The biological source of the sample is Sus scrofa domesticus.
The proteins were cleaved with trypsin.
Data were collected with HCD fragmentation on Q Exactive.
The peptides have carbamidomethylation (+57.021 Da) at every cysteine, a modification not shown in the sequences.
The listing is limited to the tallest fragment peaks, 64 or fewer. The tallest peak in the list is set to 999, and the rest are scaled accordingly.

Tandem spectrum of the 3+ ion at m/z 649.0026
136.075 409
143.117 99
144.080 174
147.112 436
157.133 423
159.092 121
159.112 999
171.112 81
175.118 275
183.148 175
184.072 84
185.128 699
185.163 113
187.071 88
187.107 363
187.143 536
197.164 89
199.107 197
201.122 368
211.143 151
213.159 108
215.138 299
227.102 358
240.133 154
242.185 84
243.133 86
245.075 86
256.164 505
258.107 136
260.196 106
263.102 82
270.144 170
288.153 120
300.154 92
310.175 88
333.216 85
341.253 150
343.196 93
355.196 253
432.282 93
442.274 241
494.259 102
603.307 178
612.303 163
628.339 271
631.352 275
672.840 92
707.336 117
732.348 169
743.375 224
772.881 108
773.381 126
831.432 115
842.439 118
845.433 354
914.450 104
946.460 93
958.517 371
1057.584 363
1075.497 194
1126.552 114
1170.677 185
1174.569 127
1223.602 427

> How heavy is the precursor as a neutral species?
By the relation M = (m/z − 1.00728) × 3, M is 1943.986 Da.

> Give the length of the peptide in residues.
Length: 18 residues.

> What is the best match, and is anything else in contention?
SVTLAEGLVEDHFDVSVK
ID confidence: 99%

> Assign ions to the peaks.
y(1) (147.112); a(2) (159.112); b(2) (187.107); AEG internal (258.107); b(3)-H2O (270.144); b(3) (288.153); EGL internal (300.154); y(3) (333.216); y(4) (432.282); y(12)^2 (672.840); y(14)^2 (772.881); y(14)^2 13C (773.381); y(7) (831.432); y(8) (946.460); y(9) (1075.497); y(10) (1174.569)

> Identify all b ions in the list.
b2 and b3.